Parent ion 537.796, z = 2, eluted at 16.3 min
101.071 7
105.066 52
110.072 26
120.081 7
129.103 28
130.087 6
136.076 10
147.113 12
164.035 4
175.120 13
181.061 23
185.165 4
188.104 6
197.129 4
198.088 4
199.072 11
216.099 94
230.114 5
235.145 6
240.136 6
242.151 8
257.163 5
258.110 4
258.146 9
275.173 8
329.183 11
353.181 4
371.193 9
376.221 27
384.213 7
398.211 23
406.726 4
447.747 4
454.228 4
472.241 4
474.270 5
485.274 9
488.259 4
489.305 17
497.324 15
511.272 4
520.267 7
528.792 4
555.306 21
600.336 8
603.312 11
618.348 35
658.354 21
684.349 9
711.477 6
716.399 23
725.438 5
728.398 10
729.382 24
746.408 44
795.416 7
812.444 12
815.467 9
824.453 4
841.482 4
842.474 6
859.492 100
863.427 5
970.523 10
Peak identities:
859.49	y7
216.10	b2
746.41	y6
618.35	y5
129.10	y1-H2O
376.22	y3
729.38	y6-NH3
489.31	y4
147.11	y1
329.18	b3
199.07	b2-NH3
970.52	y8-NH3
728.40	y6-H2O
371.19	LQE internal
485.27	y8-H2O++
258.15	y2-NH3
275.17	y2
242.15	QL internal
600.34	y5-H2O
101.07	immonium Q
130.09	y1-NH3
188.10	a2
230.11	TQ internal
257.16	y2-H2O
841.48	y7-H2O
353.18	LQE-H2O internal
258.11	QE internal
528.79	prec-H2O++
198.09	b2-H2O
472.24	QELT internal
Leading candidate: SQLQELTQK
Probability correct: 0.99
Molecular formula: C45H79N13O17 | Calculated monoisotopic mass: 1073.5717 Da | Matched intensity: 59% | Protein: Ribonuclease 3 (rnc, Q72C44) | Position in protein: 187-195 | Protein's organism: Nitratidesulfovibrio vulgaris | Measured neutral mass: 1073.577 Da | Order not fixed by the main ion series: S1-Q2

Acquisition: Organisms in this study: Nitratidesulfovibrio vulgaris str. Hildenborough and Methanococcus maripaludis S2. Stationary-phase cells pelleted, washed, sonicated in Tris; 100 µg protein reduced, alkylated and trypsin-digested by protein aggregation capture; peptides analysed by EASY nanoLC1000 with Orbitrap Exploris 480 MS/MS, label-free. Recorded for this sample: material: whole cells; medium: CCMA medium, anaerobic, 37 °C; time: stationary phase. Digestion enzyme: trypsin. Fragmentation: HCD; instrument: Orbitrap Exploris 480.